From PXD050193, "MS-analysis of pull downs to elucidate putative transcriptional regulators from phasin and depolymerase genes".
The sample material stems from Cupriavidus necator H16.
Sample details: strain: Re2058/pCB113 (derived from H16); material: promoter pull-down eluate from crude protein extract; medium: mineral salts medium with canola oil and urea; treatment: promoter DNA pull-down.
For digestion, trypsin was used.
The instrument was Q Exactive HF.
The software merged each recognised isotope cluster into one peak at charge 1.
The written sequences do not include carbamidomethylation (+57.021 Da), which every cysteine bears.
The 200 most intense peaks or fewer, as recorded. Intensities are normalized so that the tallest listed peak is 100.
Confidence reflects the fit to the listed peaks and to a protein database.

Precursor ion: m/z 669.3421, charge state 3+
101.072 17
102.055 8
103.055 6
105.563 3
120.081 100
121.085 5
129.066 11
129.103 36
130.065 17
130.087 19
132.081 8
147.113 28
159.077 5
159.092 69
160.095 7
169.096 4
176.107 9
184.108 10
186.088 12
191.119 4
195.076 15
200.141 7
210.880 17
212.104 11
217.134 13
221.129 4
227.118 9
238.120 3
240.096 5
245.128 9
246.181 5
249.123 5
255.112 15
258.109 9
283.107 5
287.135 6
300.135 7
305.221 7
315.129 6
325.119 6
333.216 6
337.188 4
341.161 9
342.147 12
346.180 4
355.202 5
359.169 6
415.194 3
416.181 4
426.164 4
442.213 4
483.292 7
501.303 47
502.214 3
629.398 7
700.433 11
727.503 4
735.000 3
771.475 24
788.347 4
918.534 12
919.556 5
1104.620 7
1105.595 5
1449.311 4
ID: NPFTGQEQWFAAKPASVK - firm
Mods: none
Calculated mass: 2005.0058 Da
Error: -0.6 ppm
Matched intensity: 77%
Backbone bonds with an ion: 11 of 17
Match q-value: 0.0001
Protein match: DNA-binding protein (PHG287, Q7WX55)
Location: 116-133
Species: Cupriavidus necator
Order not fixed by the main ion series: N1-P2, T4-Q8, P14-A15
Peak labels:
* 147.113 = y1
* 246.181 = y2
* 333.216 = y3
* 501.303 = y5
* 629.398 = y6
* 700.433 = y7
* 771.475 = y8
* 918.534 = y9
* 1104.620 = y10
* 212.104 = b2
* 359.169 = b3
* 129.103 = y1-H2O
* 130.087 = y1-NH3
* 483.292 = y5-H2O
* 195.076 = b2-NH3
* 341.161 = b3-H2O
* 342.147 = b3-NH3
* 442.213 = b4-H2O
* 184.108 = a2
* 159.077 = TG internal
* 169.096 = PA internal
* 186.088 = GQ internal
* 200.141 = AK internal
* 217.134 = PF-CO internal
* 221.129 = FT-CO internal
* 240.096 = QE-H2O internal
* 245.128 = PF internal
* 249.123 = FT internal
* 258.109 = QE internal
* 287.135 = TGQ internal
* 315.129 = GQE internal
* 416.181 = TGQE internal
* 101.072 = Q immonium
* 102.055 = E immonium
* 120.081 = F immonium
* 159.092 = W immonium
* 121.085 = F immonium iso1
* 160.095 = W immonium iso1